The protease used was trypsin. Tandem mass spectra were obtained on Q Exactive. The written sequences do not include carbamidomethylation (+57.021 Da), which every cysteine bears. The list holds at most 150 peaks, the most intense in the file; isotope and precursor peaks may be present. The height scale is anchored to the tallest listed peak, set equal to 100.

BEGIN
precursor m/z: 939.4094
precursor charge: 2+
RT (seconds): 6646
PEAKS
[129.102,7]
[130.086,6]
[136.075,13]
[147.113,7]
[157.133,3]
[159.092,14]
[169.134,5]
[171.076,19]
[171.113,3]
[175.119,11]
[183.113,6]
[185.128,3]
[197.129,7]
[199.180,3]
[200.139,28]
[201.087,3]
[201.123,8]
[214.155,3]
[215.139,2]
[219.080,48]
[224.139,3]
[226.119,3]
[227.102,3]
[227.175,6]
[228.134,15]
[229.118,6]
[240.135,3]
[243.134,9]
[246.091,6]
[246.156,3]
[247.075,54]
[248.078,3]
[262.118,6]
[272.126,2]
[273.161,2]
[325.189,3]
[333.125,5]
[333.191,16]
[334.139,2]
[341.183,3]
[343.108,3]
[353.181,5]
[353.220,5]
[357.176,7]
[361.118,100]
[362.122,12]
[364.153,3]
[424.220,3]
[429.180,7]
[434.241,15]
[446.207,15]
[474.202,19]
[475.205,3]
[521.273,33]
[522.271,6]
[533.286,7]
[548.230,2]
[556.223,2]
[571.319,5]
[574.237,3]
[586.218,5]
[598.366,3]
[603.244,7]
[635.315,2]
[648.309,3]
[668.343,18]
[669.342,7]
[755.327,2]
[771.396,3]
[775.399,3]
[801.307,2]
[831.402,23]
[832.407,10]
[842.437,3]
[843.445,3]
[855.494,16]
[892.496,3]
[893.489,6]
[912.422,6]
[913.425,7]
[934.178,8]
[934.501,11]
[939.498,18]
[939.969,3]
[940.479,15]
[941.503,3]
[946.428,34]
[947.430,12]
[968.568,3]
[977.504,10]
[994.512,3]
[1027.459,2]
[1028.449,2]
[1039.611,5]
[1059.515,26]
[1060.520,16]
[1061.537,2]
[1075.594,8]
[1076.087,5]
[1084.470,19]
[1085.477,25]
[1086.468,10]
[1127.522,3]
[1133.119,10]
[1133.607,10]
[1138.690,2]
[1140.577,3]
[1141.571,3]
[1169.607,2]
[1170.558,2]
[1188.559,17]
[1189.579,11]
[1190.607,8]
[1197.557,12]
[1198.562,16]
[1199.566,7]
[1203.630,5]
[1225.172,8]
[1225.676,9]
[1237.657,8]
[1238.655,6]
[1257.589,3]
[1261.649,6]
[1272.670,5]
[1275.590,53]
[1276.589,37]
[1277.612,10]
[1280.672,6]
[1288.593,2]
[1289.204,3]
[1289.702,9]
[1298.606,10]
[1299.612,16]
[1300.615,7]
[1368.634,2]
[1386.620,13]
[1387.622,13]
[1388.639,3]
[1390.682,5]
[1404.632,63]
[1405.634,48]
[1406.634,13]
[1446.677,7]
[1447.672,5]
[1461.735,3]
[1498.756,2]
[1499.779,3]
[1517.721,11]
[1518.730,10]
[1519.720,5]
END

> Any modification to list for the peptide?
No.

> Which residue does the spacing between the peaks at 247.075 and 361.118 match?
gap=114.043; residue=asparagine (N); residue mass=114.043

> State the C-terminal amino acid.
Lysine (K).

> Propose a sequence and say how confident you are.
DMNIESEIDYFSTWK
Chance of being right: 0.90

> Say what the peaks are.
m/z 129.10: y1-H2O
m/z 130.09: y1-NH3
m/z 136.08: Imm-Y
m/z 147.11: y1
m/z 159.09: Imm-W
m/z 200.14: int. NI-CO
m/z 201.12: int. ID-CO
m/z 215.14: int. IE-CO
m/z 219.08: a2
m/z 228.13: int. NI
m/z 229.12: int. ID
m/z 243.13: int. IE
m/z 246.09: int. MN
m/z 247.08: b2
m/z 248.08: b2+i
m/z 333.13: a3
m/z 333.19: y2
m/z 343.11: b3-H2O
m/z 357.18: int. NIE
m/z 361.12: b3
m/z 362.12: b3+i
m/z 434.24: y3
m/z 446.21: a4
m/z 474.20: b4
m/z 475.21: b4+i
m/z 521.27: y4
m/z 522.27: y4+i
m/z 586.22: b5-NH3
m/z 603.24: b5
m/z 668.34: y5
m/z 669.34: y5+i
m/z 801.31: b7-H2O
m/z 831.40: y6
m/z 832.41: y6+i
m/z 946.43: y7
m/z 947.43: y7+i
m/z 1059.52: y8
m/z 1060.52: y8+i
m/z 1188.56: y9
m/z 1257.59: y10-H2O
m/z 1275.59: y10
m/z 1276.59: y10+i
m/z 1386.62: y11-H2O
m/z 1387.62: y11-H2O+i
m/z 1404.63: y11
m/z 1405.63: y11+i
m/z 1406.63: y11+2i
m/z 1517.72: y12
m/z 1518.73: y12+i